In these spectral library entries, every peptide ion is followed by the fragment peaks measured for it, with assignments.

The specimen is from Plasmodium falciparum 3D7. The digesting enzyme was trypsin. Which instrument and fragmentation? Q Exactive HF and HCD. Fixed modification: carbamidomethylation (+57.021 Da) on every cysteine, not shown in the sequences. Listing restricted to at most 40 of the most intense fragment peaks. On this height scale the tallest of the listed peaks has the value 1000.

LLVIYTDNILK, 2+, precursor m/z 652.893
{227.17, 1000} (b2); {199.18, 938} (a2); {133.09, 371}; {185.16, 299} (LV-CO internal); {136.08, 281} (immonium Y); {120.08, 255}
{866.46, 225} (y7); {129.10, 201} (y1-H2O); {326.24, 159} (b3); {445.76, 151}; {607.27, 148}; {213.16, 147} (LV internal)
{147.11, 139} (y1); {260.19, 129} (y2); {331.12, 126} (TDN internal); {175.12, 125}; {703.40, 124} (y6); {494.19, 123} (YTDN internal)
{215.14, 122}; {979.54, 110} (y8); {265.12, 110} (YT internal); {444.21, 104} (TDNI internal); {130.09, 103} (y1-NH3); {562.24, 91}
{228.13, 87} (NI internal); {102.05, 87}; {201.12, 85}; {110.07, 85}; {487.32, 83} (y4); {277.15, 82} (IY internal)
{343.16, 81} (DNI internal); {197.13, 78}; {183.11, 78}; {177.11, 68}; {579.28, 68}; {675.33, 68}
{1078.60, 66} (y9); {208.10, 64}; {200.14, 64} (NI-CO internal); {249.16, 63} (IY-CO internal)
Match probability: 0.99

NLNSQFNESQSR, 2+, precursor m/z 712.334
{220.39, 1000}; {239.11, 870}; {352.20, 723}; {129.10, 657}; {200.14, 648} (a2); {110.07, 489}
{136.08, 450}; {867.39, 359} (y7); {477.24, 292} (y4); {228.13, 288} (b2); {720.32, 266} (y6); {183.11, 264}
{220.36, 255}; {1082.48, 252} (y9); {216.10, 247}; {175.12, 234} (y1); {101.07, 233} (immonium Q); {120.08, 218} (immonium F)
{1196.51, 209} (y10); {707.32, 173}; {155.12, 159}; {644.79, 159}; {105.07, 158}; {606.28, 146} (y5)
{181.06, 145}; {995.45, 144} (y8); {451.27, 144}; {689.80, 141}; {978.42, 137} (y8-NH3); {147.11, 132}
{195.09, 124}; {130.09, 121}; {611.29, 121}; {644.29, 120}; {286.14, 116}; {211.11, 115} (b2-NH3)
{301.11, 112}; {169.10, 108}; {1179.50, 104} (y10-NH3); {116.07, 103}
Match probability: 0.99

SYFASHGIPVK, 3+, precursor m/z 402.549
{223.11, 1000} (a2); {86.10, 795} (immonium L/I); {120.08, 686} (immonium F); {136.08, 622} (immonium Y); {202.11, 424}; {84.08, 383} (immonium K-NH3)
{147.11, 329} (y1); {129.10, 308} (y1-H2O); {110.07, 277} (immonium H); {130.09, 271} (y1-NH3); {178.09, 236}; {343.23, 206} (y3)
{175.12, 158}; {123.12, 129}; {87.06, 118}; {160.08, 114}; {169.13, 113} (PV-CO internal); {191.12, 110} (FA-CO internal)
{282.12, 106} (SHG internal); {225.10, 104} (SH internal); {199.18, 97}; {613.31, 91}; {500.22, 84}; {353.16, 70} (ASHG internal)
{308.17, 69} (HGI internal); {466.24, 67}; {195.09, 65} (HG internal); {395.20, 63} (SHGI internal); {219.11, 62} (FA internal); {325.70, 56} (y6++)
{197.13, 55} (PV internal); {345.22, 51}; {513.34, 51} (y5); {210.03, 48}; {283.15, 48}; {585.31, 47}
{367.21, 46}; {246.18, 45} (y2); {115.09, 38}; {293.16, 38}
Match probability: 0.99